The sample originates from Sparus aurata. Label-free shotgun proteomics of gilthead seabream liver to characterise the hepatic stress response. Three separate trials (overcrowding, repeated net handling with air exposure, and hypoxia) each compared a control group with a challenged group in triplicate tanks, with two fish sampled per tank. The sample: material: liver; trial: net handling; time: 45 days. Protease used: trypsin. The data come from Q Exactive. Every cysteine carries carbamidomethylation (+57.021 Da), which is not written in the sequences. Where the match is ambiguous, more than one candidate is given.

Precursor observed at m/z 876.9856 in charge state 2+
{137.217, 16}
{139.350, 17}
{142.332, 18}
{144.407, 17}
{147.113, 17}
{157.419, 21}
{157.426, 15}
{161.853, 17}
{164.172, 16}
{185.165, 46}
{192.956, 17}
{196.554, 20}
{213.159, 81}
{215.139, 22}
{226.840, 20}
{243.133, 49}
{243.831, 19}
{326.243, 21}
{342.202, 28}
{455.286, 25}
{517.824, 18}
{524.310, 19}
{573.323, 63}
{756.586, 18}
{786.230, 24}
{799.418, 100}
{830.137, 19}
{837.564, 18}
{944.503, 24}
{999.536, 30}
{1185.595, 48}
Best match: IVIELDASLPEPETVK - 99%
Error: +0.6 ppm
Matched intensity: 60%
Cleavages seen: 8 of 15
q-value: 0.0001
Organism: Sparus aurata
Order taken from the database: I1-V2, D6-A7, S8-L9, P10-E11, P12-V15
Assignments:
147.11	y1
185.17	a2
213.16	b2
215.14	int. IE-CO
243.13	int. IE
326.24	b3
342.20	int. VIE
455.29	b4
573.32	y5
799.42	y7
999.54	y9
1185.60	y11